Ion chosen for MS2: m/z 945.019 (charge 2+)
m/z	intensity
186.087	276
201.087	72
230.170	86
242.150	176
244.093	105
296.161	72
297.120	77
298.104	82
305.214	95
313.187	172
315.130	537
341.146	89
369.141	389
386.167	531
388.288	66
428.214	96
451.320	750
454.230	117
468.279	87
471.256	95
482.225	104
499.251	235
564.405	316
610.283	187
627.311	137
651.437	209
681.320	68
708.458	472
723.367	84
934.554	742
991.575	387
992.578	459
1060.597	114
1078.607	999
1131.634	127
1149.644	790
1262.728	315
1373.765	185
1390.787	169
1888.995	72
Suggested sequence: ANEAIQLASGPEGSLK(+304.21) (very strong, 98%)
Explained intensity: 94%
Bonds covered: 13 of 15
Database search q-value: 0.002
Protein match: Laminin subunit alpha-2 (LAMA2, A0A9F5ICV6)
Position in protein: 1408-1423
Precursor neutral mass: 1888.023 Da
Residues the ladder does not order: A1-N2, P11-E12
Peak assignments: 451.320 [y1+]; 564.405 [y2+]; 651.437 [y3+]; 708.458 [y4+]; 934.554 [y6+]; 991.575 [y7+]; 1078.607 [y8+]; 1149.644 [y9+]; 1262.728 [y10+]; 1390.787 [y11+]; 186.087 [b2+]; 315.130 [b3+]; 386.167 [b4+]; 499.251 [b5+]; 627.311 [b6+]; 1060.597 [y8-H2O+]; 1131.634 [y9-H2O+]; 1373.765 [y11-NH3+]; 297.120 [b3-H2O+]; 298.104 [b3-NH3+]; 369.141 [b4-NH3+]; 482.225 [b5-NH3+]; 610.283 [b6-NH3+]; 723.367 [b7-NH3+]; 471.256 [a5+]; 201.087 [int EA]; 242.150 [int IQ]; 244.093 [int NE]; 313.187 [int AIQ]; 341.146 [int GPEG]; 428.214 [int NEAI]; 305.214 [intact tag]; 992.578 [y7+ isotope]

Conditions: Sample source (organism): Python bivittatus. Digestion was done with trypsin. The measurements were made on Q Exactive HF-X. Processing: isotope clusters collapsed and converted to charge 1; other peaks left as measured.